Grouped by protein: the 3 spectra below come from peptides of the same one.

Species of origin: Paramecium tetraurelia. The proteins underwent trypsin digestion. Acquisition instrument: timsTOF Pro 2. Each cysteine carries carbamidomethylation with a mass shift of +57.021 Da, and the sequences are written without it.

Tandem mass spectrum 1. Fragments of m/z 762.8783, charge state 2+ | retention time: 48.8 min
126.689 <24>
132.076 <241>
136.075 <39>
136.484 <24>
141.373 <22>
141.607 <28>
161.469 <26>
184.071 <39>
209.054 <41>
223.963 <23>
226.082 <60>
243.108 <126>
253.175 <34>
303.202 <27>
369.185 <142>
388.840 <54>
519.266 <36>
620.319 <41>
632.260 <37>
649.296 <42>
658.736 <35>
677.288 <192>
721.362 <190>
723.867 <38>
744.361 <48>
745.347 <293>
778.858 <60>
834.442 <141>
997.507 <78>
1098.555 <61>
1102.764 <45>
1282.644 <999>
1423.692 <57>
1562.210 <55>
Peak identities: 519.266 y4 | 620.319 y5 | 721.362 y6 | 834.442 y7 | 997.507 y8 | 1098.555 y9 | 1282.644 y11 | 243.108 b2 | 226.082 b2-NH3 | 136.075 immonium Y
Rank 1: NQPSTYLTTIACR 0.99

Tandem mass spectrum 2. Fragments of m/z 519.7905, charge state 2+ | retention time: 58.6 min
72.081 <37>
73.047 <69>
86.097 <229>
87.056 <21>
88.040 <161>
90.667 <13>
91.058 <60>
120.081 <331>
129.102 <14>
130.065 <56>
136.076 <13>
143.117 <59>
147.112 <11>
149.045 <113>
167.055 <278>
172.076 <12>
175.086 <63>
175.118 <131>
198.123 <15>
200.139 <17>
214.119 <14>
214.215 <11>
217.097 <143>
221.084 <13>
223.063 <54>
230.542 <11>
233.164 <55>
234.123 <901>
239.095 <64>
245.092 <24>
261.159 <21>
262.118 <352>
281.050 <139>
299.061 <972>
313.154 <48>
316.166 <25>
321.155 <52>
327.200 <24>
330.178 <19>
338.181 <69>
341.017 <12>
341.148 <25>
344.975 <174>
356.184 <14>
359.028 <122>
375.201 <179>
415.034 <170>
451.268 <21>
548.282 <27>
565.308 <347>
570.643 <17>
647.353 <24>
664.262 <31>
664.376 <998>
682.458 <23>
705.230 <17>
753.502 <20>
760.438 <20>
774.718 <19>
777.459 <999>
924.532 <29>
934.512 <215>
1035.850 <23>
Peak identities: 175.118 y1 | 338.181 y2 | 451.268 y3 | 565.308 y4 | 664.376 y5 | 777.459 y6 | 924.532 y7 | 262.118 b2 | 375.201 b3 | 321.155 y2-NH3 | 548.282 y4-NH3 | 647.353 y5-NH3 | 760.438 y6-NH3 | 245.092 b2-NH3 | 87.056 a1 | 234.123 a2 | 214.119 internal-VN | 233.164 internal-FI-CO | 261.159 internal-FI | 327.200 internal-IVN | 72.081 immonium V | 86.097 immonium L/I | 120.081 immonium F | 136.076 immonium Y
Rank 1: NFIVNLYR 0.99

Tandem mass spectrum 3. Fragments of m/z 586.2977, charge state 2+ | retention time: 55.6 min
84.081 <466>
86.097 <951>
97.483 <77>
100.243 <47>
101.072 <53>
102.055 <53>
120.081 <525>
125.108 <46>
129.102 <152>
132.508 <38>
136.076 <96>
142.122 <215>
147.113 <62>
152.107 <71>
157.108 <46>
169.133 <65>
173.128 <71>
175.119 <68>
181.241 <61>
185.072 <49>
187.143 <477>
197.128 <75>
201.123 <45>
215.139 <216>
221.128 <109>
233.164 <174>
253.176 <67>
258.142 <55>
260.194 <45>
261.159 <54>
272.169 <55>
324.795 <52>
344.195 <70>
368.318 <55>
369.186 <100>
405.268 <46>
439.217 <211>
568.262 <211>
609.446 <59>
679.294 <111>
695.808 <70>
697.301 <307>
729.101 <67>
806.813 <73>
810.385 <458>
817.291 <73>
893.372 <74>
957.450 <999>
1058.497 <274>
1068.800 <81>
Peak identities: 147.113 y1 | 439.217 y3 | 568.262 y4 | 697.301 y5 | 810.385 y6 | 957.450 y7 | 1058.497 y8 | 215.139 b2 | 129.102 y1-H2O | 258.142 y2-H2O | 679.294 y5-H2O | 197.128 b2-H2O | 344.195 b3-H2O | 187.143 a2 | 233.164 internal-FL-CO | 261.159 internal-FL | 84.081 immonium K-NH3 | 86.097 immonium L/I | 102.055 immonium E | 120.081 immonium F | 136.076 immonium Y
Rank 1: LTFLEEYEK 0.99

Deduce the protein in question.
SWIRM domain-containing protein (GSPATT00006560001, A0C5J4).

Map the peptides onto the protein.
NFIVNLYR (208-215), NQPSTYLTTIACR (216-228), LTFLEEYEK (580-588).

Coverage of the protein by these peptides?
5% coverage, from 30 of 624 residues.